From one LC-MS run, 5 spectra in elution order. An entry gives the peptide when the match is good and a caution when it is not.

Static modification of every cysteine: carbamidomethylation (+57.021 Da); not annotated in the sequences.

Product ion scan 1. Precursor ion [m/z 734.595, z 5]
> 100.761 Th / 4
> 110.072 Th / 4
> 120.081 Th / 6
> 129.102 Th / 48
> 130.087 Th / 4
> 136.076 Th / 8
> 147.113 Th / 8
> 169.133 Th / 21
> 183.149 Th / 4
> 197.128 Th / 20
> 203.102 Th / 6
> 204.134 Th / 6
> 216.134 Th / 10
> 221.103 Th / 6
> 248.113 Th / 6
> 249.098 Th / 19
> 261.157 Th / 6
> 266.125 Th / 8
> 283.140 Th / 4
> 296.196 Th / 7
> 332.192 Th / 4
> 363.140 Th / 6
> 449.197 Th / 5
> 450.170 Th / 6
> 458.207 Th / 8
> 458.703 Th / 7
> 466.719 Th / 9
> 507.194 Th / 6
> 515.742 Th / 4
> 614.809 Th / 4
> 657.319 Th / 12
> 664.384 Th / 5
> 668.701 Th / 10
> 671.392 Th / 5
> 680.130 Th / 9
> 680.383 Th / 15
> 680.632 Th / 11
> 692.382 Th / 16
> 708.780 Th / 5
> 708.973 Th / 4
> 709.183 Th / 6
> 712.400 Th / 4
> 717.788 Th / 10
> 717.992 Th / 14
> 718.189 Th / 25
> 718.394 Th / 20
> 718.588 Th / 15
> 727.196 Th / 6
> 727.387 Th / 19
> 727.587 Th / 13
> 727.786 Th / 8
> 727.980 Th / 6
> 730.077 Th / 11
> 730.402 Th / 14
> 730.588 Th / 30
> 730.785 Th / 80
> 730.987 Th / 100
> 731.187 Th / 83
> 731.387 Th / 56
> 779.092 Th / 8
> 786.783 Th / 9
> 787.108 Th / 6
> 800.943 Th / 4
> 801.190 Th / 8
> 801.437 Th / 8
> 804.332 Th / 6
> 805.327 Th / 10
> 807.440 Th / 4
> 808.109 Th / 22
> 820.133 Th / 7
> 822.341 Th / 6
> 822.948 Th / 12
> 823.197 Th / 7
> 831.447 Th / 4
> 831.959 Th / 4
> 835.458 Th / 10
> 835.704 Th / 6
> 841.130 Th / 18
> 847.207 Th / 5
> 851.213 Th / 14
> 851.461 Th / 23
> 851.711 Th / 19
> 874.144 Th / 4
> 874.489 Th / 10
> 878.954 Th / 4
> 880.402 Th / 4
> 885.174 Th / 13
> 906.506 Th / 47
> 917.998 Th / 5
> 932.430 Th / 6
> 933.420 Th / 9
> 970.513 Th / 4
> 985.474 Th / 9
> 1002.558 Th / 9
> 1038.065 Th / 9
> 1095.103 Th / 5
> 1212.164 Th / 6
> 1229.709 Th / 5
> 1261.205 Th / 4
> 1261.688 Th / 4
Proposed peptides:
  QHNSGPNSKPVVSFIAGLTAPP[Oxidation]GRRMGHAGAIIAGGK picked at isotope +2 | moderate
  QHNSGPNSKPVVSFIAGLTAPPGRRM[Oxidation]GHAGAIIAGGK picked at isotope +2 | very weak
Source protein: Succinate--CoA ligase [ADP/GDP-forming] subunit alpha, mitochondrial (SUCLG1, P53597)
Protein positions: 272-308
Organism: Homo sapiens
Assignments under the best match: imm. H 110.072, imm. F 120.081, y1-H2O 129.102, y1-NH3 130.087, y1 147.113, y2 204.134, b2-H2O 248.113, b2-NH3 249.098, y3 261.157, b2 266.125, int. PVV 296.196, y4 332.192, b3-NH3 363.140, b4-NH3 450.170, b9-H2O++ 466.719, b5-NH3 507.194, b10-NH3++ 515.742, b12-NH3++ 614.809, y21+++ 668.701, y22+++ 692.382, y23+++ 730.077, parent-H2O^5 730.588, parent-NH3^5 730.785, parent-NH3^5 M+1 730.987, parent-NH3^5 M+2 731.187, parent-NH3^5 M+3 731.387, y24+++ 779.092, b8-H2O 804.332, b8-NH3 805.327, y25+++ 808.109, b8 822.341, y17-NH3++ 822.948, y17++ 831.447, y26+++ 841.130, y27+++ 874.144, y28+++ 906.506, b9-H2O 932.430, b9-NH3 933.420, y21++ 1002.558, y22++ 1038.065, y26++ 1261.205

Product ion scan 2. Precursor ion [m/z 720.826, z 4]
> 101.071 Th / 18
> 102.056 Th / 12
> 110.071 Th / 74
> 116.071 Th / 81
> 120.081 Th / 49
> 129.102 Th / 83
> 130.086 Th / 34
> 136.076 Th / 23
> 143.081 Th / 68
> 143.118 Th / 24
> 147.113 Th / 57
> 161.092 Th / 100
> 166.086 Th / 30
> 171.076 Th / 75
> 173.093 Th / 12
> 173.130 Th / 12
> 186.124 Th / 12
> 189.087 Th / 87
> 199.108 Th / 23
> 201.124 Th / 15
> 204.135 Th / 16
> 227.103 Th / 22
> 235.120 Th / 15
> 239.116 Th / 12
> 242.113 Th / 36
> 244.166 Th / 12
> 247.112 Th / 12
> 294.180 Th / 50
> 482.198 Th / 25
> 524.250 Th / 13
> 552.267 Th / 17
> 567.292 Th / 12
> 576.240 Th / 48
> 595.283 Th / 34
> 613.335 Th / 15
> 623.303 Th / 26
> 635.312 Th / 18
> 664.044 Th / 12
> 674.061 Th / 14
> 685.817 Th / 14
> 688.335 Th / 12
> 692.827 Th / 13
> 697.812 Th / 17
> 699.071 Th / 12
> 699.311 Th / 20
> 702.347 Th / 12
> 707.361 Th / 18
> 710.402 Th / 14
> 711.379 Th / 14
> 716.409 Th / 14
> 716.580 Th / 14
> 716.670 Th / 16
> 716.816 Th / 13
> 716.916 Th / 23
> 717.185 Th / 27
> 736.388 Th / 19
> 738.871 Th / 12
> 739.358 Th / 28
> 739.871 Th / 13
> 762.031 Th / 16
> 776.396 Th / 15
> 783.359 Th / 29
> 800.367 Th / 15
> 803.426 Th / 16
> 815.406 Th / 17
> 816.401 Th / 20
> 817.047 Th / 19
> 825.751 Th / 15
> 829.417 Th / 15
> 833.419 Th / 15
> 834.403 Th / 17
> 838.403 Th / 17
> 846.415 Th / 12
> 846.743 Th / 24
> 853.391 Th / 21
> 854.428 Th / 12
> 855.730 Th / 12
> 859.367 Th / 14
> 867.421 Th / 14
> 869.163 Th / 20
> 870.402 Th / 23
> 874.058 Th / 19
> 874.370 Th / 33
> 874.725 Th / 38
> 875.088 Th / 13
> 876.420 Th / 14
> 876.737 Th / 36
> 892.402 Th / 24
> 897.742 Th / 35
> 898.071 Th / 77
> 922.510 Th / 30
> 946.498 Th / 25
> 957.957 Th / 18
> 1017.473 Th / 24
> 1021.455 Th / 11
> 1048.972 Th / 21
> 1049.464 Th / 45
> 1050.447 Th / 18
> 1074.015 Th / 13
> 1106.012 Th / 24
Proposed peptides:
  STAGDTHLGGEDFDN[Deamidated]RM[Oxidation]VSHLAEEFK | moderate
  STAGDTHLGGEDFDNR[Deamidated]M[Oxidation]VSHLAEEFK | very weak
Assignments under the best match: imm. E 102.056, imm. H 110.071, imm. F 120.081, y1-H2O 129.102, y1-NH3 130.086, y1 147.113, a2 161.092, b2-H2O 171.076, b2 189.087, b3-H2O 242.113, y2 294.180, y4 552.267, y10-NH3++ 595.283, y5 623.303, y25++++ 699.071, y12-CH4SO++ 707.361, y6 736.388, y12++ 739.358, b8 783.359, y21+++ 817.047, y14-CH4SO++ 838.403, y14++ 870.402, y24+++ 898.071, y18++ 1049.464, y19++ 1106.012

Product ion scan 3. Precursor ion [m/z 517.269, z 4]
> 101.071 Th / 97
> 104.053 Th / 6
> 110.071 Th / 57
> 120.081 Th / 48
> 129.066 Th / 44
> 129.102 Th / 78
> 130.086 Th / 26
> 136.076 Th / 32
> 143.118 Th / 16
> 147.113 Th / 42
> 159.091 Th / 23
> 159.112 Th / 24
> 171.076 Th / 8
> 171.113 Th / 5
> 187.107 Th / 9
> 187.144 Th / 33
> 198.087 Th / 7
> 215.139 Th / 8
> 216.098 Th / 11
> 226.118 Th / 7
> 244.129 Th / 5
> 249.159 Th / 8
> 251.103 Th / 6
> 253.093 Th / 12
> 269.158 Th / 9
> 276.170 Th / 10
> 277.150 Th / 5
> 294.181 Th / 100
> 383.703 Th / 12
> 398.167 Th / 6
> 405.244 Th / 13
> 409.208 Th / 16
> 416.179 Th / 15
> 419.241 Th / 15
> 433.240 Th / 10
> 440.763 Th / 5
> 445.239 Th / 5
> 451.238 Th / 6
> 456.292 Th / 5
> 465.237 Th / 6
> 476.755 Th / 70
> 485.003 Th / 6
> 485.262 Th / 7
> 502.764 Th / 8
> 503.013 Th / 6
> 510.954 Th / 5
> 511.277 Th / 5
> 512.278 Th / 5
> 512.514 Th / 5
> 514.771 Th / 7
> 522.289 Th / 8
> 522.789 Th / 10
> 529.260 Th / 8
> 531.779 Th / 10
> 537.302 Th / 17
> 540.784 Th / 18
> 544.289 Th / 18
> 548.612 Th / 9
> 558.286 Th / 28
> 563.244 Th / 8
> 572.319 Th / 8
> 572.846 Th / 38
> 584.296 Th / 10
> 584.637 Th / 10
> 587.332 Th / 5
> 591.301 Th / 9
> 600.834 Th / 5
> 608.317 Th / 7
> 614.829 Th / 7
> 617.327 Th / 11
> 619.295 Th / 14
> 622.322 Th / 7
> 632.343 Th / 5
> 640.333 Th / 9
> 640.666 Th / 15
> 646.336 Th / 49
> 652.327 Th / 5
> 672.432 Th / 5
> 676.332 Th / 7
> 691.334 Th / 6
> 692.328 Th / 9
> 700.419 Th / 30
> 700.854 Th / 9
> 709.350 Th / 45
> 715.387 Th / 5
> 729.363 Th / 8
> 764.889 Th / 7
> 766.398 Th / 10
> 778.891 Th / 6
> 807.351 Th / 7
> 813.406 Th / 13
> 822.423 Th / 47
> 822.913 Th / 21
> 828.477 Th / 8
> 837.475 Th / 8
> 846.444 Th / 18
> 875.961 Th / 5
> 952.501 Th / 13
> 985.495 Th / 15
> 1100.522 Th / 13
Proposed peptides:
  GASVIRMLHDYIGDKDFK picked at isotope +1 | very strong
Elemental formula: C92H145N25O27S
Assignments: a2 101.071, imm. M 104.053, imm. H 110.071, imm. F 120.081, b2 129.066, y1-H2O 129.102, y1-NH3 130.086, imm. Y 136.076, int. IG-CO 143.118, y1 147.113, int. SV-CO 159.112, int. IG 171.113, int. SV 187.107, b3-H2O 198.087, b3 216.098, int. DK 244.129, int. HD 253.093, y4++ 269.158, y2-H2O 276.170, y2-NH3 277.150, y2 294.181, y3 409.208, int. GDKD 416.179, int. SVIR 456.292, y16++++ 485.003, y17++++ 502.764, y17++++ M+1 503.013, parent-H2O++++ 512.514, b10-H2O++ 531.779, y4 537.302, b10++ 540.784, y14+++ 584.296, b16+++ 591.301, y15+++ 617.327, y10++ 619.295, b11++ 622.322, y16+++ 646.336, y5 652.327, y6-H2O 691.334, y6-NH3 692.328, y6 709.350, b7 715.387, b14++ 764.889, y7 822.423, b8 828.477, y14++ 875.961, y8 985.495, y9 1100.522

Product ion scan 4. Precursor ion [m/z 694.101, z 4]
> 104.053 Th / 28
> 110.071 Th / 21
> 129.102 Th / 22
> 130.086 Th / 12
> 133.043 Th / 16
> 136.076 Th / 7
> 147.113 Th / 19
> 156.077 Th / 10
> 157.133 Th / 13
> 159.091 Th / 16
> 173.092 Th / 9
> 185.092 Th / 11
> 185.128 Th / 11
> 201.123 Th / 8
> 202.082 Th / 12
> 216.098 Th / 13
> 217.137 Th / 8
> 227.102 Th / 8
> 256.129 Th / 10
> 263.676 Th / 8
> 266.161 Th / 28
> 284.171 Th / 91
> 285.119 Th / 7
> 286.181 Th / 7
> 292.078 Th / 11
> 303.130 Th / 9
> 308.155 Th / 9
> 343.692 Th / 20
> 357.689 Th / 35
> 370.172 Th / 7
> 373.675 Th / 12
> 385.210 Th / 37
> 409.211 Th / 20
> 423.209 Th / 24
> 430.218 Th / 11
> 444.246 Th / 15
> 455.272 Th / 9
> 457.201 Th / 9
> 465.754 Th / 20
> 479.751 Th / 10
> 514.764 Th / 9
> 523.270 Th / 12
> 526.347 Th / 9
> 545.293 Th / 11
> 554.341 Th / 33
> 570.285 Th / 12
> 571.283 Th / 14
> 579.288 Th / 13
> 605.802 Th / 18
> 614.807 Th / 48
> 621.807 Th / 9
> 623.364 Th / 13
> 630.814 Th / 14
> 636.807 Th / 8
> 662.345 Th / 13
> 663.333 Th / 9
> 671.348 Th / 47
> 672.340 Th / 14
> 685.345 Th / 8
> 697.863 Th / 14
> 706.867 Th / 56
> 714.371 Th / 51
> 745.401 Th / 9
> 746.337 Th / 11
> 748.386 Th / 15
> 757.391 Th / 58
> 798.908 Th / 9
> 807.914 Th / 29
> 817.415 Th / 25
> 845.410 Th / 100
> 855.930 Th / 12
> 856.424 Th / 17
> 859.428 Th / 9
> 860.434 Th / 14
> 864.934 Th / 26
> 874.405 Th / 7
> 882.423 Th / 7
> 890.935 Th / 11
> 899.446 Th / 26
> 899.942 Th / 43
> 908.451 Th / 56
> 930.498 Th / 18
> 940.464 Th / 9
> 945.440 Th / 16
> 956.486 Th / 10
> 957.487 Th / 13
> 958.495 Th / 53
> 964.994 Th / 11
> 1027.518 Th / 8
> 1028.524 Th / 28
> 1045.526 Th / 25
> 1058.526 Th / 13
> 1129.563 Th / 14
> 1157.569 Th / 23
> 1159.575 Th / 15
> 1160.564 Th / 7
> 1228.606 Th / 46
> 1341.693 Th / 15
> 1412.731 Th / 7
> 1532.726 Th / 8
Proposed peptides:
  VQRAVCMLSNTTAIAEAW[Dioxidation]ARLDHK | moderate
Assignments: imm. M 104.053, imm. H 110.071, y1-H2O 129.102, y1-NH3 130.086, imm. C(cam) 133.043, y1 147.113, int. AI-CO 157.133, imm. W 159.091, int. TA 173.092, int. AI 185.128, int. LS 201.123, int. SN 202.082, int. NT 216.098, y2-H2O 266.161, y2 284.171, int. SNT-H2O 285.119, int. CM 292.078, int. SNT 303.130, b6++ 357.689, int. AIAE 385.210, b7++ 423.209, b4 455.272, b8++ 479.751, y8++ 514.764, b9++ 523.270, a5 526.347, b5 554.341, y9-H2O++ 570.285, b10-H2O++ 571.283, y9++ 579.288, y10-H2O++ 605.802, y10++ 614.807, b11-H2O++ 621.807, b11++ 630.814, y11-H2O++ 662.345, y11++ 671.348, y12-H2O++ 697.863, y12++ 706.867, b6 714.371, y13-H2O++ 748.386, y13++ 757.391, y14-H2O++ 798.908, y14++ 807.914, a7 817.415, b7 845.410, y15-H2O++ 855.930, y15-NH3++ 856.424, y15++ 864.934, y16-H2O++ 899.446, b17-H2O++ 899.942, y16++ 908.451, a8 930.498, y7-NH3 940.464, y17-NH3++ 956.486, y7 957.487, b8 958.495, y17++ 964.994, b9-H2O 1027.518, y8 1028.524, b9 1045.526, y9 1157.569, b10 1159.575, y10 1228.606, y11 1341.693, y12 1412.731

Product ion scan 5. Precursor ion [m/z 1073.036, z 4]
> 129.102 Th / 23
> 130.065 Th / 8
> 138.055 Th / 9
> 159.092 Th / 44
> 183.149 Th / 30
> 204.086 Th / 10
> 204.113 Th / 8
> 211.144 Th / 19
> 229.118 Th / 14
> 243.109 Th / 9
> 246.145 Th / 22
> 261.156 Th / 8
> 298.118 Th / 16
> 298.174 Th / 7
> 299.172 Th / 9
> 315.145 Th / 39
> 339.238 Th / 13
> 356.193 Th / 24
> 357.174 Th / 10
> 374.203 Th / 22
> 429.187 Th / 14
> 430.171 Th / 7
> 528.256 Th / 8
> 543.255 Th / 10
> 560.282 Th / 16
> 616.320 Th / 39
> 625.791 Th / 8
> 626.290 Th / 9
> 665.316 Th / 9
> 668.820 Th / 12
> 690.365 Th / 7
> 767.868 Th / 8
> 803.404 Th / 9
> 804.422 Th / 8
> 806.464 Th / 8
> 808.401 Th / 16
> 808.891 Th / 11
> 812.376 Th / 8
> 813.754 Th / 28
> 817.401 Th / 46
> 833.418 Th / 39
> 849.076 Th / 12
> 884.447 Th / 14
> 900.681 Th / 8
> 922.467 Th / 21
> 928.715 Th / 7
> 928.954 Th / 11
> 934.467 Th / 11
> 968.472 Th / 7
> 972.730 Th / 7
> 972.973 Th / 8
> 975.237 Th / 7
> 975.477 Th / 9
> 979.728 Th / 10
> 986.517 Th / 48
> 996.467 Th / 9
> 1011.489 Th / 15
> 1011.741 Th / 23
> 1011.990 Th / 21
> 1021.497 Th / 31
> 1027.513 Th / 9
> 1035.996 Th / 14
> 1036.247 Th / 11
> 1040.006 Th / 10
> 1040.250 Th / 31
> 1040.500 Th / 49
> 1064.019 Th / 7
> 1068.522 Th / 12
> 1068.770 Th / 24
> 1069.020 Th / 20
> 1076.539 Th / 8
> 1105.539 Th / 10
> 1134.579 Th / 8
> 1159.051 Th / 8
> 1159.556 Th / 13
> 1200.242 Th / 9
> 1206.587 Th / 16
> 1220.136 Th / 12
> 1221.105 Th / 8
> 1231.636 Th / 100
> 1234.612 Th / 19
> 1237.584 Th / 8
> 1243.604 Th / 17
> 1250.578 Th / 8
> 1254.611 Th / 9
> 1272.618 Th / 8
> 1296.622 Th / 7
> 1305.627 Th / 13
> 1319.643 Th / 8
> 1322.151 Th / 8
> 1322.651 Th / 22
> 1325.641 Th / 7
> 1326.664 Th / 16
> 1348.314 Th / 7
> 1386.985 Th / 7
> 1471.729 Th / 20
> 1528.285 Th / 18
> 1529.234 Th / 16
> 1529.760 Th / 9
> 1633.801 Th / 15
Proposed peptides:
  WQNVHFHRSGSPTVPIKPPCIPN[Deamidated]GKENFSGGTSLWQNI picked at isotope +1 | moderate
  WQNVHFHRSGSPTVPIKPPCIPNGKEN[Deamidated]FSGGTSLWQNI picked at isotope +1 | very weak
Source protein: Calcium/calmodulin-dependent protein kinase type II subunit delta (CAMK2D, Q13557)
Protein positions: 462-499
Organism: Homo sapiens
Assignments under the best match: imm. W 159.092, y2-NH3 229.118, y2 246.145, b2-NH3 298.118, int. PTV 298.174, b2 315.145, int. PIK 339.238, y3-H2O 356.193, y3-NH3 357.174, y3 374.203, b3 429.187, b4 528.256, y4-NH3 543.255, y4 560.282, b5 665.316, b11++ 668.820, b18+++ 690.365, b13++ 767.868, b14-H2O++ 808.401, b14-NH3++ 808.891, b6 812.376, b21+++ 813.754, b14++ 817.401, b23+++ 884.447, b16++ 922.467, y18-H2O++ 972.973, b17++ 986.517, parent-NH3++++ 1068.522, parent-NH3++++ M+1 1068.770, parent-NH3++++ M+2 1069.020, b8 1105.539, y21++ 1159.051, y21++ M+1 1159.556, b21++ 1220.136, b34+++ 1243.604, y24-NH3++ 1319.643, b36+++ 1348.314, b14 1633.801

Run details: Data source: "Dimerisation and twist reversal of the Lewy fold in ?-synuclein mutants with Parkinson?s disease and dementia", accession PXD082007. Taxonomy: Homo sapiens. Sarkosyl-insoluble pellets dissolved in hexafluoroisopropanol, dried, reduced/alkylated in urea, digested with Lys-C then trypsin, desalted on C18/Poros R3 stage tips; label-free LC-MS/MS on Q Exactive Plus Orbitrap. Sample details: material: brain; extract: sarkosyl-insoluble fraction; clinical group: Parkinson's disease; method: label-free LC-MS/MS, Q Exactive Plus. The sample was digested using trypsin. The fragmentation method was HCD.